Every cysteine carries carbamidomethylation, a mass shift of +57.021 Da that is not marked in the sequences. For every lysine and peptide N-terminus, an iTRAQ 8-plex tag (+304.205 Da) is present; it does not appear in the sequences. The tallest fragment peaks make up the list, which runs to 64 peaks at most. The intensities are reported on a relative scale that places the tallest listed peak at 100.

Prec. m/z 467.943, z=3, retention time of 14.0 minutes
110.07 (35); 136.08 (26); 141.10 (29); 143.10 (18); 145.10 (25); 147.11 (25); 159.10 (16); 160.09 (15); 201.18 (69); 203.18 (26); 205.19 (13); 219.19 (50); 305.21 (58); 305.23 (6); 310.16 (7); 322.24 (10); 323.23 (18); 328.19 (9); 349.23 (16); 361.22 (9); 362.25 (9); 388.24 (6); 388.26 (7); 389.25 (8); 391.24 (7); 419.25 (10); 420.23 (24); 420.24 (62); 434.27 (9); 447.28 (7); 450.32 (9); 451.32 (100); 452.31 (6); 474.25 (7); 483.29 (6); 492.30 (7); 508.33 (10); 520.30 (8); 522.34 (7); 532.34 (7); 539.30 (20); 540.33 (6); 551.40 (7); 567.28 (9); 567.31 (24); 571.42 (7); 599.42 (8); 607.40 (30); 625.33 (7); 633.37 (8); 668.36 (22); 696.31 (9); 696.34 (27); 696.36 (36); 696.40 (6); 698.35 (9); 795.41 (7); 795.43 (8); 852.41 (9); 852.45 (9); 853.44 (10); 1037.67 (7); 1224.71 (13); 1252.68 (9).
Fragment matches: {"y1 +K": 451.32, "y3 +GV": 607.40, "b1 +D": 420.24, "b2 +F": 567.31, "b3 +E": 696.34, "b4 +V": 795.41, "b5 +G": 852.45, "a2": 539.30, "a3": 668.36, "tag ion": 305.21}
First choice: DFEVGVK 98%
Modifications: only the fixed ones
Elemental formula: C50[13C]14H104N14[15N]2O18
Theoretical neutral mass: 1400.8125 Da
Bond coverage: 6 of 6
Measured neutral mass: 1400.807 Da

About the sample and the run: Organism: Arachis hypogaea. The sample: run type: fraction series; material: shell; extract: high-pH reversed-phase peptide fraction; itraq channels: mixed treatment conditions. Digested with trypsin. The instrument was TripleTOF 5600.